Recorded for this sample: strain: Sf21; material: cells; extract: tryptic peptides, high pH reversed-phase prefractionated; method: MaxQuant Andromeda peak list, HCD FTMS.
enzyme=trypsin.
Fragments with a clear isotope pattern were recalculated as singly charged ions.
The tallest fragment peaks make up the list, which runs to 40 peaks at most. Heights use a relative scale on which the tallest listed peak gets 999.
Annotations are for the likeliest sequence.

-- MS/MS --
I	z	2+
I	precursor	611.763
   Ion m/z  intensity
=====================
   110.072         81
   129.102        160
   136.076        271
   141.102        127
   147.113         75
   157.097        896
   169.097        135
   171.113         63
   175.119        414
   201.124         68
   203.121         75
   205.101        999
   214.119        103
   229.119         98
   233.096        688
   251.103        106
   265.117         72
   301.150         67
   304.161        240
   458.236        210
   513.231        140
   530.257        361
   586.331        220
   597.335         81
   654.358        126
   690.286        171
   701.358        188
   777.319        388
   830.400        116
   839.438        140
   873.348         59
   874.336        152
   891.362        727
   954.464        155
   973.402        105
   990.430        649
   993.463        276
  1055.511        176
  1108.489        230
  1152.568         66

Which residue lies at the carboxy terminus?
R, that is, arginine.

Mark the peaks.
{"y1 +R": 175.12, "y2 +E": 304.16, "y4 +PE": 530.26, "y5 +C[Carbamidomethyl]": 690.29, "y6 +S": 777.32, "y7 +N": 891.36, "y8 +V": 990.43, "b2 +TM": 233.10, "y4-17": 513.23, "y7-18": 873.35, "y7-17": 874.34, "y8-17": 973.40, "a2": 205.10, "internal VN": 214.12, "internal VNS": 301.15}

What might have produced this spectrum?
TMVNSC[Carbamidomethyl]PEER
P(correct): 99%

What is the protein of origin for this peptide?
SWI/SNF-related matrix-associated actin-dependent regulator of chromatin subfamily A containing DEAD/H box 1 homolog (LOC118269232, A0A9R0D4N5, Spodoptera frugiperda), residues 450 to 459 (not unique: other genes encoding it, 2).

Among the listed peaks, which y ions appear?
y1, y2, y4, y5, y6, y7 and y8.

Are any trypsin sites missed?
No.

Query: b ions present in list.
b2.